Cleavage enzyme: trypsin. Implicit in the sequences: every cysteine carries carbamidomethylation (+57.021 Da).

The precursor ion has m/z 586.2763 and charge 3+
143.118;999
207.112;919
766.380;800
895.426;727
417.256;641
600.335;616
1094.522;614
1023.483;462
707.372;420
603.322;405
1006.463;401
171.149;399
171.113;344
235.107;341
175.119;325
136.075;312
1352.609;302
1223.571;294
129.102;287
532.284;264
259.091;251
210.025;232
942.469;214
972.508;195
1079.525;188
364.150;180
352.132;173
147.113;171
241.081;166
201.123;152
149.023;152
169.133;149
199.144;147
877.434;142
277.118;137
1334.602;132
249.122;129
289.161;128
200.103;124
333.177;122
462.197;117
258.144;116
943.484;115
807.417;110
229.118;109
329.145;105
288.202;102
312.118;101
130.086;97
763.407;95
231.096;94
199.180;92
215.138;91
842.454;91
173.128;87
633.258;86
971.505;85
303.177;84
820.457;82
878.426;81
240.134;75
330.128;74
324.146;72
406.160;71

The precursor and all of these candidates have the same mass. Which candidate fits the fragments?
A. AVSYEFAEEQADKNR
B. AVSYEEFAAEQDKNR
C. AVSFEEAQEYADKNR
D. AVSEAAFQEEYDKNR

C (AVSFEEAQEYADKNR). Matched b and y fragment ions: 7 for A, 6 for B, 13 for C and 6 for D.

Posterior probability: 99%
What each peak is: {"136.075": "Y immonium", "143.118": "a2", "171.113": "b2", "175.119": "y1", "200.103": "int AQ", "207.112": "int SF-CO", "231.096": "int EE-CO", "235.107": "int SF", "240.134": "b3-H2O", "241.081": "int EE-H2O", "249.122": "int FE-CO", "258.144": "b3", "259.091": "int EE", "277.118": "int FE", "289.161": "y2", "312.118": "int EEA-H2O", "329.145": "int EAQ", "330.128": "int EEA", "364.150": "int SFE", "406.160": "int FEE", "417.256": "y3", "532.284": "y4", "603.322": "y5", "766.380": "y6", "895.426": "y7", "1006.463": "y8-NH3", "1023.483": "y8", "1094.522": "y9", "1223.571": "y10", "1334.602": "y11-H2O", "1352.609": "y11"}